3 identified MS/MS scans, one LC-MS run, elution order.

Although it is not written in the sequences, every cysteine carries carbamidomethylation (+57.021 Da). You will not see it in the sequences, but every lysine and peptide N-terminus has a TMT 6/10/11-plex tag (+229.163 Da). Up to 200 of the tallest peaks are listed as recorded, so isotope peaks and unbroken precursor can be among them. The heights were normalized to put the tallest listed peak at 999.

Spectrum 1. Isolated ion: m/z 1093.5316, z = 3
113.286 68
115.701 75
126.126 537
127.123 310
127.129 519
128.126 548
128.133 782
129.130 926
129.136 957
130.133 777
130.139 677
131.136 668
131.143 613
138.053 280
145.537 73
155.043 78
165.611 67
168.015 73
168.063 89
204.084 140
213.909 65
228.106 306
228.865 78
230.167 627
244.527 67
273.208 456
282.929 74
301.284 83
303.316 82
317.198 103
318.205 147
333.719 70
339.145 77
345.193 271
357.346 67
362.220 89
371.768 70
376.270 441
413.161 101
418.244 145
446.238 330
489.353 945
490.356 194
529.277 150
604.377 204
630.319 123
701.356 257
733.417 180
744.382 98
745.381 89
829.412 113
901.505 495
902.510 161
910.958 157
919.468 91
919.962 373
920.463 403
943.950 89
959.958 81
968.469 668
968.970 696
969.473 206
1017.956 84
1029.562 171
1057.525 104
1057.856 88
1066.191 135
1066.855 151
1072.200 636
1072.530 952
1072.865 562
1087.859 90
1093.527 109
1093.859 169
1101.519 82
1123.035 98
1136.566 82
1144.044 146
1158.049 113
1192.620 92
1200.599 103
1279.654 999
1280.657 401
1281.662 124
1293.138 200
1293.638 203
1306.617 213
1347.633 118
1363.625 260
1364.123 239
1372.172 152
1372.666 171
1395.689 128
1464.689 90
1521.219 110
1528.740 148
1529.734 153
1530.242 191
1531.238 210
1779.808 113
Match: DTM[Oxidation]TAQNTGVSTLYRN[Deamidated]SYGAPAEDIK 0.85 or none of these 0.15
Elemental formula: C134[13C]8H226N34[15N]2O50S | Source protein: Catenin delta-2 (Ctnnd2, O35927) | Position in protein: 1133-1158
Peak identities: 376.27 y(1), 489.35 y(2), 604.38 y(3), 733.42 y(4), 901.51 y(6), 1029.56 y(8), 1192.62 y(9), 1279.65 y(10), 1136.57 y(19)^2, 1293.14 y(22)^2, 345.19 b(1), 446.24 b(2), 529.28 b(3)-64, 630.32 b(4)-64, 701.36 b(5)-64, 829.41 b(6)-64, 1101.52 b(9)-64, 317.20 a(1), 418.24 a(2), 1072.20 precursor-64^3, 1087.86 precursor-17^3, 1093.53 precursor^3, 413.16 internal PAED, 230.17 whole tag, 126.13 reporter, 127.12 reporter, 127.13 reporter, 128.13 reporter, 128.13 reporter, 129.13 reporter, 129.14 reporter, 130.13 reporter, 130.14 reporter, 131.14 reporter, 131.14 reporter, 490.36 y(2) iso1, 902.51 y(6) iso1, 1072.53 precursor-64^3 iso1, 1072.87 precursor-64^3 iso2, 1093.86 precursor^3 iso1, 1280.66 y(10) iso1, 1281.66 y(10) iso2, 1293.64 y(22)^2 iso1

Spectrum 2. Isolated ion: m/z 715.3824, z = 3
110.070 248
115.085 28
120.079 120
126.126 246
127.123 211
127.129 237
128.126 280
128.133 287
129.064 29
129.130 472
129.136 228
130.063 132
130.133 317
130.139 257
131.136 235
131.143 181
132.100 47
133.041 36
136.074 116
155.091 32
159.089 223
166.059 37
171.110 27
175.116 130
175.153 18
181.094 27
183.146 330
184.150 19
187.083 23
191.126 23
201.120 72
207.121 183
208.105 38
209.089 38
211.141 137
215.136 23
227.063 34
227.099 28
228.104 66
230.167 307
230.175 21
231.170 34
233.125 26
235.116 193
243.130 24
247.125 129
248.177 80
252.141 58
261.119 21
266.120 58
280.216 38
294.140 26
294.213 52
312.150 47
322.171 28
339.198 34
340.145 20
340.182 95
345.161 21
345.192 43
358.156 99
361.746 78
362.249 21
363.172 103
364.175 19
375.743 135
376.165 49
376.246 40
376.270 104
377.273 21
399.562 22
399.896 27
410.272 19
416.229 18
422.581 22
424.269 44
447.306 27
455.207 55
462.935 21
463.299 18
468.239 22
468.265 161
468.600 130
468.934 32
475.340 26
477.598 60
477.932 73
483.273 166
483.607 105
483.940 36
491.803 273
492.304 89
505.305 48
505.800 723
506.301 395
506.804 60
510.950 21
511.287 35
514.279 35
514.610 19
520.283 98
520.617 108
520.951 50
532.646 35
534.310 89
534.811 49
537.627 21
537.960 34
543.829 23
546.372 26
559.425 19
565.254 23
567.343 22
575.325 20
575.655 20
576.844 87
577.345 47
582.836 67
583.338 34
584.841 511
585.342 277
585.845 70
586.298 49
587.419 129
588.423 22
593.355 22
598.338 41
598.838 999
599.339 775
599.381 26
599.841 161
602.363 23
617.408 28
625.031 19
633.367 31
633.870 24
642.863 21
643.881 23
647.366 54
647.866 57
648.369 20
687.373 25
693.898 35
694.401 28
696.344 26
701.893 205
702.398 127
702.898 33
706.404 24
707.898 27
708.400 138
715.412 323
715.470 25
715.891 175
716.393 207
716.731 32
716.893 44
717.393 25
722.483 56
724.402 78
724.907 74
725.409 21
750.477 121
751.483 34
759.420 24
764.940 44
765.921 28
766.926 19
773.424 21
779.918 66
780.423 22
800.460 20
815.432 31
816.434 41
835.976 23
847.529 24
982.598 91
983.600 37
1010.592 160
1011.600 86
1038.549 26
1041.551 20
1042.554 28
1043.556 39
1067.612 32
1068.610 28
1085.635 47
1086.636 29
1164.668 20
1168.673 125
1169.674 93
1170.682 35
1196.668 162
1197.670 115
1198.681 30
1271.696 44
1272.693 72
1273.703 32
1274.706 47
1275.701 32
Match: KYPYWPHQPIEN[Deamidated]L 0.99
Elemental formula: C98[13C]8H152N20[15N]2O25 | Source protein: ATP synthase peripheral stalk subunit d, mitochondrial (Atp5pd, Q9DCX2) | Position in protein: 149-161
Peak identities: 132.10 y(1), 247.13 y(2), 376.17 y(3), 586.30 y(5), 587.42 b(1), 294.21 b(1)^2, 750.48 b(2), 375.74 b(2)^2, 847.53 b(3), 424.27 b(3)^2, 1010.59 b(4), 505.80 b(4)^2, 1196.67 b(5), 598.84 b(5)^2, 647.37 b(6)^2, 779.92 b(8)^2, 358.16 y(3)-18, 696.34 y(6)-18, 559.43 a(1), 722.48 a(2), 982.60 a(4), 1168.67 a(5), 322.17 internal PIE-18, 339.20 internal QPI, 340.18 internal PIE, 363.17 internal PHQ, 455.21 internal PIEN[Deamidated], 468.24 internal QPIE, 110.07 imm. H, 136.07 imm. Y, 159.09 imm. W, 230.17 whole tag, 126.13 reporter, 127.12 reporter, 127.13 reporter, 128.13 reporter, 128.13 reporter, 129.13 reporter, 129.14 reporter, 130.13 reporter, 130.14 reporter, 131.14 reporter, 131.14 reporter, 231.17 whole tag iso1, 364.18 internal PHQ iso1, 376.25 b(2)^2 iso1, 506.30 b(4)^2 iso1, 506.80 b(4)^2 iso2, 588.42 b(1) iso1, 599.34 b(5)^2 iso1, 599.84 b(5)^2 iso2, 647.87 b(6)^2 iso1, 648.37 b(6)^2 iso2, 751.48 b(2) iso1, 780.42 b(8)^2 iso1, 983.60 a(4) iso1, 1011.60 b(4) iso1, 1169.67 a(5) iso1, 1170.68 a(5) iso2, 1197.67 b(5) iso1, 1198.68 b(5) iso2

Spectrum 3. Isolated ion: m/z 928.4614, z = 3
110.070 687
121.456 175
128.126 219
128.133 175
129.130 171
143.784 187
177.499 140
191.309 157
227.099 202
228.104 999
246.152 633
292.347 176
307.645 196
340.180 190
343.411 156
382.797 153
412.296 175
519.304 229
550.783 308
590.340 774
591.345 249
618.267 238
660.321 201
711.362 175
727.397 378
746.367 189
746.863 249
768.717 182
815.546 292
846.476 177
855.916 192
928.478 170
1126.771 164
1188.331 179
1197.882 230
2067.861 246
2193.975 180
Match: AAFAHFPELYDFALSNVAEVDAR as its M+1 isotope 0.90
Elemental formula: C126[13C]4H189N30[15N]O37 | Source protein: RNA helicase aquarius (Aqr, Q8CFQ3) | Position in protein: 340-362
Peak identities: 246.15 y(2), 660.32 y(6), 519.30 b(3), 590.34 b(4), 727.40 b(5), 550.78 b(8)^2, 746.37 b(11)^2, 340.18 internal PEL, 618.27 internal PELYD, 110.07 imm. H, 128.13 reporter, 128.13 reporter, 129.13 reporter, 591.35 b(4) iso1, 746.86 b(11)^2 iso1

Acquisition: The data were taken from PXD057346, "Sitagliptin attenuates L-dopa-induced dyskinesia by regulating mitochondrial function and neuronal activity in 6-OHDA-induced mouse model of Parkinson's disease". The specimen is from Mus musculus. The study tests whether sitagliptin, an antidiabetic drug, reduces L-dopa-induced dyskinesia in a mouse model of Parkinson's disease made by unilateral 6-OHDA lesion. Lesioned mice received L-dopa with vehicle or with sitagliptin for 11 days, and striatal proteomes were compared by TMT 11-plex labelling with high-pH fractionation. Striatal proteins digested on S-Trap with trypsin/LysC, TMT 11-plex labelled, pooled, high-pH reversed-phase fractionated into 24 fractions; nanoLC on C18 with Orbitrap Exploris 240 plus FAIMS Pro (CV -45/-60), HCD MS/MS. Sample details: run type: fraction series; material: striatum; mixed conditions: vehicle + L-dopa and sitagliptin + L-dopa; fraction: fraction 09. Cleaved with trypsin. Instrument used: Orbitrap Exploris 240. Fragmentation used: HCD.